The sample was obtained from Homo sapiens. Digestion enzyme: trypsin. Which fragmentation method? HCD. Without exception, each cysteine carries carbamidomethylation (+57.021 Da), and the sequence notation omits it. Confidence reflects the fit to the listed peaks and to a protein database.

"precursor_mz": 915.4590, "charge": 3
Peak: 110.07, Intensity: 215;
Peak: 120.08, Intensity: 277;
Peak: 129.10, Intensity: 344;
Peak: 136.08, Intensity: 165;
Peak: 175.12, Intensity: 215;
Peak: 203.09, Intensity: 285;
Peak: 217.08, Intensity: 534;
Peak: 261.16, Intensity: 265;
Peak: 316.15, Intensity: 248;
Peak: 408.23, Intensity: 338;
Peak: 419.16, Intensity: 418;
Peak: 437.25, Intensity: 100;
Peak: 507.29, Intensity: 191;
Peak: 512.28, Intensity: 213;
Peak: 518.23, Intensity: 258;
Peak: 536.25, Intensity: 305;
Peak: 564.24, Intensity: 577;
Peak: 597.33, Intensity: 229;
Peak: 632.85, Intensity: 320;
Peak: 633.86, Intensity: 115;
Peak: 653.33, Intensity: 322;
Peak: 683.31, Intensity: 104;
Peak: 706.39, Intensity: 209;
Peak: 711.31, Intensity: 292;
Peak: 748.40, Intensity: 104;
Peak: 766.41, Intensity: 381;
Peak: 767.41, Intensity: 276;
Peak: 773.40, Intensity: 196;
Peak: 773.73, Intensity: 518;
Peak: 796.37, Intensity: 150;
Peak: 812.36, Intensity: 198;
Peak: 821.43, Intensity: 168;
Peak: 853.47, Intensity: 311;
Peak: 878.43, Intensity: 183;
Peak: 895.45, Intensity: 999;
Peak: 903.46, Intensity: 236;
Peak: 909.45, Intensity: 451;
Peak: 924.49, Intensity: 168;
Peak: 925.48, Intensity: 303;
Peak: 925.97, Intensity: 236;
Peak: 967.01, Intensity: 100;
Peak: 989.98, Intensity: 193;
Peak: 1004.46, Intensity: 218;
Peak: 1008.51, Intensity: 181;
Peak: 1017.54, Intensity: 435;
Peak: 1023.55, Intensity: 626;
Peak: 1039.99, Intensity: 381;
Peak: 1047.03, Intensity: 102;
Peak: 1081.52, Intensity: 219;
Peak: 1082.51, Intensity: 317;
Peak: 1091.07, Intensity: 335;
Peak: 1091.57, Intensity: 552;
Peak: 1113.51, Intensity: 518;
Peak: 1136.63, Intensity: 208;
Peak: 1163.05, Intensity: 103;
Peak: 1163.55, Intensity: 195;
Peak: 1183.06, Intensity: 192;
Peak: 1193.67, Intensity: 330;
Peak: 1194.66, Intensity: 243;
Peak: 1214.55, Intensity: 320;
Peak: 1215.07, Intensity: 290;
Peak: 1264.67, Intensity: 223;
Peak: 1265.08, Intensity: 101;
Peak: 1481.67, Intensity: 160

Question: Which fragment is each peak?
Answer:
- H immonium, 110.07
- F immonium, 120.08
- Y immonium, 136.08
- y1, 175.12
- internal-SE, 217.08
- internal-SVE, 316.15
- y3, 437.25
- y8 2+, 512.28
- a5, 536.25
- b5, 564.24
- y10 2+, 597.33
- y11 2+, 632.85
- y5, 653.33
- b6, 711.31
- y6-H2O, 748.40
- y6, 766.41
- b14-NH3 2+, 796.37
- b7, 812.36
- y14 2+, 821.43
- y7-NH3, 878.43
- y7, 895.45
- p-H2O 3+, 909.45
- y16 2+, 967.01
- b17 2+, 989.98
- y17-H2O 2+, 1008.51
- y17 2+, 1017.54
- y8, 1023.55
- b19-NH3 2+, 1081.52
- y18 2+, 1091.07
- y18 2+ iso1, 1091.57
- y9, 1136.63
- y10, 1193.67

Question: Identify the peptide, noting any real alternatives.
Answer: (pyro)-QSVEHFTKYFTEAGLKELSEYVR
Match confidence: 99%
Competing matches: -

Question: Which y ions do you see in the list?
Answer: y1, y3, y5, y6, y7, y8, y9, y10, y11, y14, y16, y17 and y18.

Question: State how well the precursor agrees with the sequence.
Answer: Against the calculated m/z of 915.4571, the error is +2.1 ppm.

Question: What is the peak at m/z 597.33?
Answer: The signal at m/z 597.33 is annotated y10 2+: the last 10 residues (GLKELSEYVR), charge 2+.

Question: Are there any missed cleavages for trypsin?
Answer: 2 in total, after K8 and K16.